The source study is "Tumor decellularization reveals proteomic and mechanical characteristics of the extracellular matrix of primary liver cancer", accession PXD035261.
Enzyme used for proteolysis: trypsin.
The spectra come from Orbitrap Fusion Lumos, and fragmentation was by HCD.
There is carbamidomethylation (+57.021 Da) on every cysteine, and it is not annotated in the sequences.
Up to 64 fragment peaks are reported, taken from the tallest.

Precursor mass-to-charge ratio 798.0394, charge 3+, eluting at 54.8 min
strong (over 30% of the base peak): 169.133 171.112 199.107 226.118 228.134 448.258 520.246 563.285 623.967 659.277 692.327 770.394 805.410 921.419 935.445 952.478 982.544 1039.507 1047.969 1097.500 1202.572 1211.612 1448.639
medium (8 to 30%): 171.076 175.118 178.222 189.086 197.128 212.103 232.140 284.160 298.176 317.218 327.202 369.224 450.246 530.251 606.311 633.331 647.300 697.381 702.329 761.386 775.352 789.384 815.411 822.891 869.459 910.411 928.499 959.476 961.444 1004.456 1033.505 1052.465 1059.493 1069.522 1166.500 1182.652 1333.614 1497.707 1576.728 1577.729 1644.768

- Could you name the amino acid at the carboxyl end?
  Lysine, symbol K.

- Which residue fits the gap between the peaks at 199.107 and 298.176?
  The spacing of 99.069 matches valine (V), whose residue mass is 99.068.

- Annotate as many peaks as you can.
  317.218: y3 +GLK
448.258: y4 +M
563.285: y5 +D
692.327: y6 +E
805.410: y7 +L
952.478: y8 +F
1039.507: y9 +S
1202.572: y10 +Y
1333.614: y11 +M
1448.639: y12 +D
1576.728: y13 +K
910.411: y15^2 +NE
1004.456: y17^2 +ST
1047.969: y18^2 +S
1097.500: y19^2 +V
199.107: b2 +TP
298.176: b3 +V
1059.493: b10
530.251: b10^2
935.445: y8-NH3
171.112: a2
169.133: internal PV-CO
171.076: internal ST-H2O
189.086: internal ST
197.128: internal PV
284.160: internal PVS
1577.729: y13 13C

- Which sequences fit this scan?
  TPVSSTNEKDMYSFLEDMGLK
Match probability: 99%

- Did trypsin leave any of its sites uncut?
  It contains 1, located after K9.

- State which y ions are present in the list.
  y3, y4, y5, y6, y7, y8, y9, y10, y11, y12, y13, y15, y17, y18 and y19.

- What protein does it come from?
  Alpha-2-macroglobulin (A2M, P01023), residues 656 to 676.

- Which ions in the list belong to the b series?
  b2, b3 and b10.